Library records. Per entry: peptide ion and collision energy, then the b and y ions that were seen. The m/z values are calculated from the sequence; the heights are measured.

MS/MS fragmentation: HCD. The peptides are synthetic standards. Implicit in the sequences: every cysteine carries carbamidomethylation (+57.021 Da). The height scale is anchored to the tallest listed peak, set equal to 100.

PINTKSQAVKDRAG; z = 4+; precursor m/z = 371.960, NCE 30
(211.144,18) = b2
(273.653,12) = y5^2
(303.178,26) = y3
(325.187,20) = b3
(358.706,9) = y7^2
(385.214,11) = b7^2
(387.551,6) = y11^3
(418.204,77) = y4
(420.732,5) = b8^2
(422.735,7) = y8^2
(425.565,16) = y12^3
(426.235,15) = b4
(463.260,17) = y13^3
(466.251,61) = y9^2
(530.299,26) = y10^2
(546.299,100) = y5
(580.823,30) = y11^2
(637.844,31) = y12^2
(645.368,29) = y6
(716.405,32) = y7
(844.464,7) = y8
(931.496,23) = y9

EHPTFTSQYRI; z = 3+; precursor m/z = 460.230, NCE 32
(132.102,28) = y1
(267.109,72) = b2
(288.203,14) = y2
(364.162,6) = b3
(451.266,100) = y3
(465.209,23) = b4
(579.325,66) = y4
(612.278,15) = b5
(666.357,81) = y5
(713.325,7) = b6
(767.405,13) = y6
(914.473,4) = y7

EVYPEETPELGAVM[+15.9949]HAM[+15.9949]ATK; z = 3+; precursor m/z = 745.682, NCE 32
(147.113,11) = y1
(229.118,100) = b2
(248.160,8) = y2
(319.198,8) = y3
(337.668,4) = y6^2
(392.182,9) = b3
(411.186,5) = y7^2
(460.720,3) = y8^2
(466.233,10) = y4
(496.239,3) = y9^2
(524.749,6) = y10^2
(537.270,12) = y5
(581.291,13) = y11^2
(645.813,3) = y12^2
(674.329,22) = y6
(694.339,81) = y13^2
(744.863,26) = y14^2
(809.384,21) = y15^2
(821.364,21) = y7
(848.367,3) = b7
(873.906,14) = y16^2
(920.433,15) = y8
(922.432,63) = y17^2
(991.470,6) = y9
(1003.964,9) = y18^2
(1048.491,33) = y10
(1161.575,10) = y11
(1290.618,2) = y12
(1387.671,28) = y13
(1488.719,4) = y14
(1617.761,2) = y15

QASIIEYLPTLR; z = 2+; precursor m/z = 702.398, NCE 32
(175.119,13) = y1
(200.103,28) = b2
(287.135,13) = b3
(288.203,2) = y2
(389.251,2) = y3
(400.219,7) = b4
(486.303,51) = y4
(513.303,2) = b5
(599.388,26) = y5
(762.451,60) = y6
(891.493,100) = y7
(1004.578,97) = y8
(1117.662,20) = y9
(1204.694,49) = y10
(1275.731,6) = y11

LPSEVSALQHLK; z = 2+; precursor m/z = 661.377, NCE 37
(147.113,34) = y1
(211.144,33) = b2
(260.197,24) = y2
(298.176,11) = b3
(397.256,59) = y3
(427.219,24) = b4
(525.314,12) = y4
(556.309,7) = y10^2
(604.835,24) = y11^2
(638.398,17) = y5
(684.356,14) = b7
(709.436,21) = y6
(796.468,100) = y7
(895.536,41) = y8
(925.499,6) = b9
(1024.579,31) = y9
(1062.558,6) = b10
(1111.611,81) = y10
(1208.663,8) = y11

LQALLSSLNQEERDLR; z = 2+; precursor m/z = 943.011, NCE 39
(175.119,30) = y1
(242.150,60) = b2
(288.203,100) = y2
(313.187,74) = b3
(403.230,7) = y3
(426.271,10) = b4
(539.355,2) = b5
(559.331,4) = y4
(630.321,1) = y10^2
(673.837,2) = y11^2
(688.374,3) = y5
(730.379,2) = y12^2
(786.921,2) = y13^2
(817.416,1) = y6
(822.439,3) = y14^2
(1259.634,2) = y10
(1346.666,5) = y11
(1459.750,3) = y12
(1482.791,2) = b13
(1597.818,24) = b14
(1643.871,2) = y14

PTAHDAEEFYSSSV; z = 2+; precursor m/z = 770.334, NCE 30
(118.086,11) = y1
(199.108,2) = b2
(205.118,64) = y2
(270.145,2) = b3
(292.150,16) = y3
(361.659,3) = b7^2
(379.182,10) = y4
(407.204,8) = b4
(426.180,22) = b8^2
(499.714,61) = b9^2
(522.231,15) = b5
(542.246,7) = y5
(581.246,20) = b10^2
(593.268,11) = b6
(624.762,17) = b11^2
(668.278,3) = b12^2
(689.314,2) = y6
(722.310,20) = b7
(851.353,59) = b8
(998.421,100) = b9
(1133.463,5) = y10
(1161.485,39) = b10
(1248.517,19) = b11
(1335.549,6) = b12

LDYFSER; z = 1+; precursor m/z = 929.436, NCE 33
(175.119,26) = y1
(229.118,4) = b2
(304.162,4) = y2
(392.182,13) = b3
(538.262,3) = y4
(701.325,100) = y5

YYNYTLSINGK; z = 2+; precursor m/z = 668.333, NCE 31
(147.113,4) = y1
(204.134,16) = y2
(318.177,60) = y3
(327.134,56) = b2
(431.261,24) = y4
(441.177,40) = b3
(518.293,64) = y5
(604.240,4) = b4
(631.377,51) = y6
(732.425,82) = y7
(895.488,51) = y8
(1009.531,100) = y9
(1172.595,16) = y10

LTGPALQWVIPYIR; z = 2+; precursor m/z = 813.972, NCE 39
(175.119,50) = y1
(215.139,7) = b2
(288.203,9) = y2
(440.250,13) = b5
(451.266,5) = y3
(548.319,100) = y4
(553.334,4) = b6
(661.403,48) = y5
(760.472,52) = y6
(946.551,91) = y7
(1074.609,17) = y8
(1187.693,7) = y9
(1258.731,2) = y10
(1355.783,2) = y11
(1412.805,3) = y12